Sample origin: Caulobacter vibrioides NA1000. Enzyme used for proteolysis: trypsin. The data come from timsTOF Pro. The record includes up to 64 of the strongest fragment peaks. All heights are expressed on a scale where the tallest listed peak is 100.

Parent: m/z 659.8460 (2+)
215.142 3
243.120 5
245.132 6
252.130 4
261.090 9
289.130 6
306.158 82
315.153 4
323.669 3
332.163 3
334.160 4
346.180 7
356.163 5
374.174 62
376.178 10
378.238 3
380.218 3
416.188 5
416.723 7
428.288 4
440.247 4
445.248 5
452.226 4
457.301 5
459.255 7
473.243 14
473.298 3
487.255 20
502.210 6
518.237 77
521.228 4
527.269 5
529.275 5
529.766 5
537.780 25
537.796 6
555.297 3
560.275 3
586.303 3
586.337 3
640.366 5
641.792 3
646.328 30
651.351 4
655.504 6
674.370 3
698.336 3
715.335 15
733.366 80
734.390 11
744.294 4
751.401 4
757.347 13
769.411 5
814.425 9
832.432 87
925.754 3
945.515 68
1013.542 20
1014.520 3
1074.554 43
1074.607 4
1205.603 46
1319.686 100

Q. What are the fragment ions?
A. [(306.158, "y2 +MR"), (518.237, "y4 +PD"), (646.328, "y5 +K"), (323.669, "y5(2+)"), (733.366, "y6 +S"), (832.432, "y7 +V"), (416.723, "y7(2+)"), (945.515, "y8 +I"), (1074.554, "y9 +E"), (537.780, "y9(2+)"), (1205.603, "y10 +M"), (245.132, "b2 +LM"), (374.174, "b3 +E"), (487.255, "b4 +I"), (586.337, "b5 +V"), (1013.542, "b9"), (289.130, "y2-NH3"), (315.153, "y5-NH3(2+)"), (814.425, "y7-H2O"), (529.275, "y9-NH3(2+)"), (356.163, "b3-H2O"), (346.180, "a3"), (261.090, "int. ME"), (428.288, "int. IVSK"), (473.243, "int. MEIV")]

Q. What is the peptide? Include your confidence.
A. LMEIVSKPDMR (almost certain)

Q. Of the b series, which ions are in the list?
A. b2, b3, b4, b5 and b9.

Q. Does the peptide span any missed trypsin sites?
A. No.

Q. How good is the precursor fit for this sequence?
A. Expected m/z 659.8465; deviation -0.8 ppm.